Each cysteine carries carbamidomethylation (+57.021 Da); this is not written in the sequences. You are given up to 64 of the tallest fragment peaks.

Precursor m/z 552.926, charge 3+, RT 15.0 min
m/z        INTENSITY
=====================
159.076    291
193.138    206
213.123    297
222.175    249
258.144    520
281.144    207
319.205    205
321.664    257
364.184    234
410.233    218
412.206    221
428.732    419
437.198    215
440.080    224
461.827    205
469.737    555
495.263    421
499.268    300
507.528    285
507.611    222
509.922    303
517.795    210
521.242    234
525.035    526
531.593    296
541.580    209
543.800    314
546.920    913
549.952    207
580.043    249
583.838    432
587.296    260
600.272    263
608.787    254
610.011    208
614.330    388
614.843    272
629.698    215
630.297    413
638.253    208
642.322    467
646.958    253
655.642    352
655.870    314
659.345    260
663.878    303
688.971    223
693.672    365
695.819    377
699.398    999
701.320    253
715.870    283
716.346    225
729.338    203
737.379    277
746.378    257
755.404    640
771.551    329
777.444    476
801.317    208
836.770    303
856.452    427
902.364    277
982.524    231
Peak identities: nothing assigned
Sequence: unidentified
Measured neutral mass: 1655.756 Da

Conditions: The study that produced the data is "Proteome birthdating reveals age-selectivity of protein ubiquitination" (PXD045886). Sampled organism(s): Homo sapiens. Cell lysis in urea, trypsin or Lys-C digestion (S-Trap), optional Ke-GG antibody enrichment of ubiquitin remnant peptides or high-pH StageTip fractionation; nanoLC C18 120 min gradient on Orbitrap Fusion Lumos, DDA with 500K MS1 for NeuCode quantification. The sample: treatment: vehicle (DMSO). The digestion used trypsin. Instrument and fragmentation method: Orbitrap Fusion Lumos, HCD.